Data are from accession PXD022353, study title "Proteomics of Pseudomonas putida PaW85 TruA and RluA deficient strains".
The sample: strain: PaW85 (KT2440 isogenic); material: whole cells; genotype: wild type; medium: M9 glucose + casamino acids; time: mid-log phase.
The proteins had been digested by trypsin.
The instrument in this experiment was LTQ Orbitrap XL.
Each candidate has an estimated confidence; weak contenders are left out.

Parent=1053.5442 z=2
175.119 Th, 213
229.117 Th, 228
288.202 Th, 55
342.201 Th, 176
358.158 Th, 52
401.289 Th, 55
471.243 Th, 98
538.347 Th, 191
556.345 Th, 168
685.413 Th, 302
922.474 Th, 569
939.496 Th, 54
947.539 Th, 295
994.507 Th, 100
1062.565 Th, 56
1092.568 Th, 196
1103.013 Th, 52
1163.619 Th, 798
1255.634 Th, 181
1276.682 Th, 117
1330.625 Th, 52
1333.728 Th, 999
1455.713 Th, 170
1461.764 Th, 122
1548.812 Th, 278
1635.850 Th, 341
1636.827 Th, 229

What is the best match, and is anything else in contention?
IDLESSQGITDYVFHLLR - almost certain

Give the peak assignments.
mz,ion
175.12,y_1
288.20,y_2
401.29,y_3
538.35,y_4
685.41,y_5
947.54,y_7
1062.57,y_8
1163.62,y_9
1276.68,y_10
1333.73,y_11
1461.76,y_12
1548.81,y_13
1635.85,y_14
939.50,y_16^2+
229.12,b_2
342.20,b_3
471.24,b_4
358.16,int. DLE

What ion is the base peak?
m/z 1333.728 is y_11: the last 11 residues (GITDYVFHLLR), charge 1+.

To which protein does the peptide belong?
AMP nucleosidase (PP_3662, Q88GQ6), residues 122 to 139.